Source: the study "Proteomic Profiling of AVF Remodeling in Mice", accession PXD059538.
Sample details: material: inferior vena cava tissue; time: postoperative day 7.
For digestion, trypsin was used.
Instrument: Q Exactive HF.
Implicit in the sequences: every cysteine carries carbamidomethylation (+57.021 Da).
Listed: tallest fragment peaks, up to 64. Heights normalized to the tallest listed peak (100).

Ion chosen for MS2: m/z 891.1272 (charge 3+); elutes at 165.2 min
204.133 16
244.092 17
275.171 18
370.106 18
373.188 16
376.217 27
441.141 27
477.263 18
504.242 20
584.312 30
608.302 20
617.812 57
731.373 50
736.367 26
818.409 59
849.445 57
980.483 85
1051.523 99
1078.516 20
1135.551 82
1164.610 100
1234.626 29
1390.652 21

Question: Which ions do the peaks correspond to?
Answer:
204.13: y(2)
275.17: y(3)
373.19: int MLQ
376.22: y(4)
477.26: y(5)
504.24: int PYGVS
584.31: b(5)
608.30: y(6)
617.81: b(11)^2+
731.37: b(6)
736.37: y(7)
818.41: b(7)
849.45: y(8)
980.48: y(9)
1051.52: y(10)
1078.52: b(9)
1135.55: b(10)
1164.61: y(11)
1234.63: b(11)
1390.65: b(13)-H2O

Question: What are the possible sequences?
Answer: DRNVVFSPYGVSSVLAMLQMTTAGK - confident, 99%

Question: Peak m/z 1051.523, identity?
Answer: m/z 1051.523 is identified as y(10), representing the last 10 residues (AMLQMTTAGK), charge 1+.

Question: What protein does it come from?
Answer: Plasminogen activator inhibitor 1 (Serpine1, P22777), residues 52 to 76.

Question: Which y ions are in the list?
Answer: y2, y3, y4, y5, y6, y7, y8, y9, y10 and y11.

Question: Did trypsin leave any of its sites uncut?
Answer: missed=1; after R2.